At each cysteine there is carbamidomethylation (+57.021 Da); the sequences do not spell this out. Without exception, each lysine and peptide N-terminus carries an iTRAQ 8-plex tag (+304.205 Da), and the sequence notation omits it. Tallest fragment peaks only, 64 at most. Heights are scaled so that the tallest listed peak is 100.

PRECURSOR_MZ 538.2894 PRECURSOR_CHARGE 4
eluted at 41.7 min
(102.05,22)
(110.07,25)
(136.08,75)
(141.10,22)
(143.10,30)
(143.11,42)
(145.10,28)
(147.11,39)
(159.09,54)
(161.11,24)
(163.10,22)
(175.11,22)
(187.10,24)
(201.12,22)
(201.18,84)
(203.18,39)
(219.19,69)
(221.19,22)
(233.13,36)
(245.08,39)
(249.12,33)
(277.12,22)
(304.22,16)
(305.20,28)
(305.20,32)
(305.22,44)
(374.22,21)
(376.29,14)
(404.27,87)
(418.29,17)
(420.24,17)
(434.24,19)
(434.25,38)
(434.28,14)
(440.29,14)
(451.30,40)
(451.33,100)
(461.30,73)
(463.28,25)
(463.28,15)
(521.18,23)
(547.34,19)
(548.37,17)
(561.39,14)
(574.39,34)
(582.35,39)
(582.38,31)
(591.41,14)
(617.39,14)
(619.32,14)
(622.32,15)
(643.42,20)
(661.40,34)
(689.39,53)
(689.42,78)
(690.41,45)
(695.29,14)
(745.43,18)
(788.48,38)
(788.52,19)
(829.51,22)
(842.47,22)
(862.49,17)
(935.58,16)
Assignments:
mz,ion
451.33,y1 +K
582.35,y2 +M
745.43,y3 +Y
842.47,y4 +P
404.27,b1 +V
461.30,b2 +G
574.39,b3 +L
689.42,b4 +D
788.48,b5 +V
434.28,y1-NH3
376.29,a1
136.08,immonium Y
ID: VGLDVFEDEPYMK (confidence 99%)
Modifications: only the fixed ones; Chemical formula: C84[13C]14H152N20[15N]2O29S; Mass error: +2.7 ppm; Matched intensity: 29%; Cleavages seen: 9 of 12; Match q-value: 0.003

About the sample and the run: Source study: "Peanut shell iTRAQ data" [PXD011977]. Species sampled: Arachis hypogaea. The sample: run type: fraction series; material: shell; extract: high-pH reversed-phase peptide fraction; itraq channels: mixed treatment conditions. The proteins underwent trypsin digestion. Which instrument? TripleTOF 5600.